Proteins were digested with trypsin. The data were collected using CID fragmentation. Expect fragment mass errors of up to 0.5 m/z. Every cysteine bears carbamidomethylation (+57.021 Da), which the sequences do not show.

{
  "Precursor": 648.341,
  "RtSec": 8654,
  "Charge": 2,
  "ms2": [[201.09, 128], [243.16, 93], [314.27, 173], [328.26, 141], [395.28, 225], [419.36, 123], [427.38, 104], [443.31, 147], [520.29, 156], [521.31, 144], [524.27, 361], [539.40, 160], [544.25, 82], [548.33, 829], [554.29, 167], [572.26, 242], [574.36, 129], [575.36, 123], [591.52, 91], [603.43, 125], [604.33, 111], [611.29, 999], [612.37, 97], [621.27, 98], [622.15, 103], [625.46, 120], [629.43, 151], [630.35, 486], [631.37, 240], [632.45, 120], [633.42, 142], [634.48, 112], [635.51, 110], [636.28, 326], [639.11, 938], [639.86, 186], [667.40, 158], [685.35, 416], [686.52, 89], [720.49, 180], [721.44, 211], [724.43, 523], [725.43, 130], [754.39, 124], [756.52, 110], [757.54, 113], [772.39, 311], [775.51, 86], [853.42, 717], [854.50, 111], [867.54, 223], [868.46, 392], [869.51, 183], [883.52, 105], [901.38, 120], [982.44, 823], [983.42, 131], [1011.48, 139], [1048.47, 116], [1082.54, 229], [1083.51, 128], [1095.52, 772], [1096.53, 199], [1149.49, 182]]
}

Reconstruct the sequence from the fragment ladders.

The precursor m/z of 648.341 at charge 2+ translates to a neutral mass of 1294.667 Da.

In the y series, reading runs from the C-terminus and begins at water plus a proton (19.018):
y? 395.28: +376.26 = unidentified residues
y? 524.27: +128.99 = E
y? 611.29: +87.02 = S
y? 724.43: +113.14 = L/I
y? 853.42: +128.99 = E
y? 982.44: +129.02 = E
y? 1095.52: +113.08 = L/I
Gap between the last y ion and the whole peptide (MH+): 200.15 = maybe A + E, or L/I + S, or T + V; order not shown

b ladder, read from the N-terminal end, beginning with a proton (1.007):
b2 201.09: +200.08 = maybe A + E, or L/I + S, or T + V; order not shown
b3 314.27: +113.18 = L/I
b4 443.31: +129.04 = E
b5 572.26: +128.95 = E
b6 685.35: +113.09 = L/I
b7 772.39: +87.04 = S
b8 901.38: +128.99 = E
b9 1048.47: +147.09 = F
b10 1149.49: +101.02 = T
From the last b ion to the whole peptide (MH+, less water): 128.17 = K/Q

Reading, N- to C-terminus: (200.08 Da)LEELSEFT(K/Q) (unresolved stretches are given as masses). L stands for leucine or isoleucine, which have the same mass.

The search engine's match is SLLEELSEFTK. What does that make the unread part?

SL weighs 200.116, for the gap of 200.08.
Whole peptide: calculated 1294.666 Da, measured 1294.667.

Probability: 0.99
Peak identities:
* 201.09 = b2
* 314.27 = b3
* 395.28 = y3
* 427.38 = y7(2+)
* 443.31 = b4
* 524.27 = y4
* 544.25 = a5
* 548.33 = y9(2+)
* 554.29 = b5-18
* 572.26 = b5
* 611.29 = y5
* 612.37 = y5 isotope
* 639.11 = p-18(2+)
* 667.40 = b6-18
* 685.35 = b6
* 686.52 = b6 isotope
* 724.43 = y6
* 725.43 = y6 isotope
* 754.39 = b7-18
* 772.39 = b7
* 853.42 = y7
* 854.50 = y7 isotope
* 883.52 = b8-18
* 901.38 = b8
* 982.44 = y8
* 983.42 = y8 isotope
* 1048.47 = b9
* 1095.52 = y9
* 1096.53 = y9 isotope
* 1149.49 = b10